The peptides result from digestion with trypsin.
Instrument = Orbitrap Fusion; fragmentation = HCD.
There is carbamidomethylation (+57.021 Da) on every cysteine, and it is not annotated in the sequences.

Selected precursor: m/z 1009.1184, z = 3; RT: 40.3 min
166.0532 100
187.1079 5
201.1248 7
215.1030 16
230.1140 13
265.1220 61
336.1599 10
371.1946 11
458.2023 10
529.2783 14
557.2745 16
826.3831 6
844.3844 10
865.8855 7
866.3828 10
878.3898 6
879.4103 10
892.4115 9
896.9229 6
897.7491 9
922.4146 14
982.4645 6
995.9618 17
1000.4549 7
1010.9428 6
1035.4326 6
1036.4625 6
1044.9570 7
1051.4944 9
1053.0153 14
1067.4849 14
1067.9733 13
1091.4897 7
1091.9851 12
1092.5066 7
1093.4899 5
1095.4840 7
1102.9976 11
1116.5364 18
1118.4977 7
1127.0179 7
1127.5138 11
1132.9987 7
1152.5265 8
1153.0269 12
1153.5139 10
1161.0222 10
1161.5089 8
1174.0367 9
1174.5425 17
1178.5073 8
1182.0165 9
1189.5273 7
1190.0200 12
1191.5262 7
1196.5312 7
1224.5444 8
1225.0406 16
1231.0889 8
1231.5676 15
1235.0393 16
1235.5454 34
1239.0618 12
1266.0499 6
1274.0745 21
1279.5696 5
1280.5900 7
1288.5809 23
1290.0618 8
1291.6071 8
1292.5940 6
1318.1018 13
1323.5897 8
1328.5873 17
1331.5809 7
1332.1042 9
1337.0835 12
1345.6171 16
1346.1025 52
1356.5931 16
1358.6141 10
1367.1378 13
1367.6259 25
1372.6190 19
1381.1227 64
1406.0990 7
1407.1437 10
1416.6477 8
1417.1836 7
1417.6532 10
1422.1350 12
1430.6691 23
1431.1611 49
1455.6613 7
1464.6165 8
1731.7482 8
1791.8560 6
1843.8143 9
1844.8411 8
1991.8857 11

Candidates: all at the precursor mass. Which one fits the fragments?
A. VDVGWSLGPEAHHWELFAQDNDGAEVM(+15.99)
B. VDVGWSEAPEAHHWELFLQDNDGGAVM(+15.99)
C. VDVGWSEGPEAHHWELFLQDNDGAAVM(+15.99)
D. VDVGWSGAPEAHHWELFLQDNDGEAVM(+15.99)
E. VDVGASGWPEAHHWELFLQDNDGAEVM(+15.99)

VDVGWSEAPEAHHWELFLQDNDGGAVM(+15.99), choice B. A count of matched b and y ions gives 11 for A, 23 for B, 16 for C, 15 for D and 10 for E.

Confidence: firm
Annotated peaks: 166.0532 -> y1, 187.1079 -> a2, 201.1248 -> y2-CH4SO, 215.1030 -> b2, 265.1220 -> y2, 336.1599 -> y3, 371.1946 -> b4, 458.2023 -> int DVGW, 529.2783 -> a5, 557.2745 -> b5, 826.3831 -> b8-H2O, 844.3844 -> b8, 865.8855 -> b15++, 866.3828 -> b15++ iso1, 922.4146 -> b16++, 995.9618 -> b17++, 1035.4326 -> y10, 1091.4897 -> y19++, 1091.9851 -> y19++ iso1, 1116.5364 -> b19++, 1118.4977 -> y20-NH3++, 1127.0179 -> y20++, 1127.5138 -> y20++ iso1, 1174.0367 -> b20++, 1174.5425 -> b20++ iso1, 1191.5262 -> y21++, 1235.0393 -> y22++, 1235.5454 -> y22++ iso1, 1279.5696 -> b22-H2O++, 1288.5809 -> b22++, 1337.0835 -> b24-NH3++, 1345.6171 -> b24++, 1356.5931 -> y24++, 1372.6190 -> b25-NH3++, 1381.1227 -> b25++, 1422.1350 -> b26-NH3++, 1430.6691 -> b26++, 1431.1611 -> b26++ iso1, 1843.8143 -> b16